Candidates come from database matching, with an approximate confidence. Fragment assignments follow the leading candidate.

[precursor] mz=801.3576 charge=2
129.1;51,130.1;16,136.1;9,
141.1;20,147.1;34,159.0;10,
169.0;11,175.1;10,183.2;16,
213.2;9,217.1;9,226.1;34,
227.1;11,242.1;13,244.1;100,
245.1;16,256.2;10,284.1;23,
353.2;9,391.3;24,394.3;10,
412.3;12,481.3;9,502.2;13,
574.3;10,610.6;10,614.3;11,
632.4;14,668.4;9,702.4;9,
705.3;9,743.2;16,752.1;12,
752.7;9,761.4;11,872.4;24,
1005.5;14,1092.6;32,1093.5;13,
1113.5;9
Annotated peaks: 147.1 y_1, 244.1 y_2, 391.3 y_3, 632.4 y_5, 761.4 y_6, 1005.5 y_8, 1092.6 y_9, 668.4 y_11^2+, 129.1 y_1-H2O, 226.1 y_2-H2O, 502.2 y_4-NH3, 169.0 b_2-H3PO4, 284.1 b_3-H3PO4, 412.3 b_4-H3PO4, 743.2 b_7-H3PO4, 1113.5 b_10-H3PO4, 614.3 y_5-H2O or b_6-H3PO4, 872.4 b_8-H3PO4 or y_7-H2O, 1093.5 y_9 isotope
Candidate peptides:
  S(ph)VDKSDEELQFPK (near certain)
Intensity explained: 66%; Bonds covered: 8 of 12; Source protein: Protein spire homolog 1 (Spire1, Q52KF3); Organism: Mus musculus; Measured neutral mass: 1600.701 Da; Residues the ladder does not order: S1-V2, D3-K4, D6-E7, L9-Q10

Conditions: This one is from Mus musculus. Acquisition was done on Orbitrap Fusion Lumos. The fragment scans are low resolution (about ±0.5 m/z).